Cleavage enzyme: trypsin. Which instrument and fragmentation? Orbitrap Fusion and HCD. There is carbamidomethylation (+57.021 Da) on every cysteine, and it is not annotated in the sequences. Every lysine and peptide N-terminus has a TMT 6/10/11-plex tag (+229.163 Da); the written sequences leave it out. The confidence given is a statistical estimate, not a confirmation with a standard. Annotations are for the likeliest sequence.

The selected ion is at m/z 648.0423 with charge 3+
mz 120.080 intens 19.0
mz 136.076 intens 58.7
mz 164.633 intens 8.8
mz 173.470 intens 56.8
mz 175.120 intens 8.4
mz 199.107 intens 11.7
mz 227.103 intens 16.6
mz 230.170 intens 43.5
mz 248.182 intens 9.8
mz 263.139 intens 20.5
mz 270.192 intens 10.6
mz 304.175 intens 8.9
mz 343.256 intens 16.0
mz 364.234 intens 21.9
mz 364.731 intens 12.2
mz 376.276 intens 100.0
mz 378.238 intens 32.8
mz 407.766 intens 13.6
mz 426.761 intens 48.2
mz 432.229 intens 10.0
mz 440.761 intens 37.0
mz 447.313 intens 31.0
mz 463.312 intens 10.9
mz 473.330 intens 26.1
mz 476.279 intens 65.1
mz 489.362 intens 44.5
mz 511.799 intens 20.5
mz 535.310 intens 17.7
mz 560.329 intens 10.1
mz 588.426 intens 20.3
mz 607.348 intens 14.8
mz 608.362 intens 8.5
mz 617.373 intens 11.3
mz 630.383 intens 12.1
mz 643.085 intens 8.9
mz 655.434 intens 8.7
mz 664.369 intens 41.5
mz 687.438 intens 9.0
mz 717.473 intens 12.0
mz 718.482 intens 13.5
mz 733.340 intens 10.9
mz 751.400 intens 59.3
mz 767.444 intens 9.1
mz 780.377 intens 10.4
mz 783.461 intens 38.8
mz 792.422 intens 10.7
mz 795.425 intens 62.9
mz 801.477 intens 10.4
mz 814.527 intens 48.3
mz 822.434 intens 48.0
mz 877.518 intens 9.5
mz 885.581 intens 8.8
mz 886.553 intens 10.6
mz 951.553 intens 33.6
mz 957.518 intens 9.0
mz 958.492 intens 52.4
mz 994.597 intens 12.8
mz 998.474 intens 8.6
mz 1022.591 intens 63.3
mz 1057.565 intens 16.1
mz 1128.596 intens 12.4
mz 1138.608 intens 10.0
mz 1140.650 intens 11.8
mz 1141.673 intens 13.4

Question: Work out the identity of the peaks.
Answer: 120.08: imm F, 136.08: imm Y, 230.17: whole tag, 376.28: y1+, 407.77: y5++, 489.36: y2+, 535.31: b3+, 588.43: y3+, 717.47: y4+, 795.43: b5+, 814.53: y5+, 958.49: b6+, 1057.57: b7+, 1128.60: b8+

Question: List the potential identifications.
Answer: FGTPYYVAPEVLK, 99%

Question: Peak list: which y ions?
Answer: y1, y2, y3, y4 and y5.

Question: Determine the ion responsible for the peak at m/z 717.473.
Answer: Peak m/z 717.473 -> y4+: the last 4 residues (EVLK), charge 1+.

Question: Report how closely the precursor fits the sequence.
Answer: The error is +1.7 ppm relative to the theoretical m/z of 648.0412.

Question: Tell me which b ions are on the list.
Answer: b3, b5, b6, b7 and b8.